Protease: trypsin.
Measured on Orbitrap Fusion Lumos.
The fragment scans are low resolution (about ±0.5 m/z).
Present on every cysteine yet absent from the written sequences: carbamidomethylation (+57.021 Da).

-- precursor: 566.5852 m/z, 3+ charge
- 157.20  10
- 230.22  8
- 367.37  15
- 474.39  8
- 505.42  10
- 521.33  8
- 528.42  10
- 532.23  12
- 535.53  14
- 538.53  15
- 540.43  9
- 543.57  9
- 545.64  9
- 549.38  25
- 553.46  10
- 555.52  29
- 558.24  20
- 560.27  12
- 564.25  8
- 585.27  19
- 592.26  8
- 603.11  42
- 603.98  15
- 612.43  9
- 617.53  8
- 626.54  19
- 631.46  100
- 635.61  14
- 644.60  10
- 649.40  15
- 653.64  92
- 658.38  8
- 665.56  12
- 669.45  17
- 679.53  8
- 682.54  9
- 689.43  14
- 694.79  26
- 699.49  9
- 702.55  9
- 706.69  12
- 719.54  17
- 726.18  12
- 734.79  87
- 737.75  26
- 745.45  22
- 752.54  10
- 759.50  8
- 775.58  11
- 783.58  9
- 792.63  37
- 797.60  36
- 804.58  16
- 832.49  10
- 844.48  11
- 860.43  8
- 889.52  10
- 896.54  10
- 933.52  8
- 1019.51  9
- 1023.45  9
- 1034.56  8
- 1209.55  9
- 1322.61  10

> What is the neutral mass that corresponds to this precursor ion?
Neutral mass = 3 × (m/z − 1.00728) = 1696.734 Da.

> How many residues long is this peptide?
A total of 13 residues.

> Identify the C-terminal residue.
K (lysine).

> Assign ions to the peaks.
230.22 [b2], 505.42 [b8(2+)], 538.53 [y8(2+)], 560.27 [y4], 603.11 [y9(2+)], 653.64 [y10(2+)], 689.43 [y5], 734.79 [y11(2+)], 792.63 [y12(2+)], 804.58 [y6]

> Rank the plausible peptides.
NDYTERDDENWLK 99%

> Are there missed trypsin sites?
After R6; 1 in total.

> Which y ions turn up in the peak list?
y4, y5, y6, y8, y9, y10, y11 and y12.